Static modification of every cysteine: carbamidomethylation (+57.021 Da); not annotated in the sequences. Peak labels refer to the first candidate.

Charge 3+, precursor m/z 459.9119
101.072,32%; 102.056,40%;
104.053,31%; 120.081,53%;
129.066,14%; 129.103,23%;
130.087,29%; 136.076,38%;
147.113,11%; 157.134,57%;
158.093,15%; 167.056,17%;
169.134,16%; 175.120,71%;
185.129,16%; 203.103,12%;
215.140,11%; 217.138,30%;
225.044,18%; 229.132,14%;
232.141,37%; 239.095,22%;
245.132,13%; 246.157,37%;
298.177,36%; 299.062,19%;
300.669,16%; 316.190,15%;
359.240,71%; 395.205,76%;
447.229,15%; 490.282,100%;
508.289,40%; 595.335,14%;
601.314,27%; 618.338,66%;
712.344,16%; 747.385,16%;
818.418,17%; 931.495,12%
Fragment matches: 175.120 -> y1 | 246.157 -> y2 | 359.240 -> y3 | 490.282 -> y4 | 618.338 -> y5 | 747.385 -> y6 | 818.418 -> y7 | 931.495 -> y8 | 203.103 -> b2 | 316.190 -> b3 | 447.229 -> b4 | 158.093 -> y1-NH3 | 229.132 -> y2-NH3 | 601.314 -> y5-NH3 | 298.177 -> b3-H2O | 157.134 -> internal-LA-CO | 185.129 -> internal-LA | 215.140 -> internal-TL | 217.138 -> internal-LM-CO | 245.132 -> internal-LM | 101.072 -> immonium Q | 102.056 -> immonium E | 104.053 -> immonium M
Best candidate: TTLMLAEQMIAR (prob. 0.99)
Elemental formula: C58H104N16O18S2; Calculated monoisotopic mass: 1376.7156 Da; Precursor mass error: -1.2 ppm; Cleavages seen: 10 of 11; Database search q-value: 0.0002; Observed mass: 1376.714 Da; Order taken from the database: none

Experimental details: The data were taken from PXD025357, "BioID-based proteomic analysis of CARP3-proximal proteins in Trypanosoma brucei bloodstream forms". organism=Trypanosoma brucei. Digested with trypsin. Instrument | Q Exactive. Peaks come from MaxQuant's processed lists, in which most multiply charged fragments are given as 1+.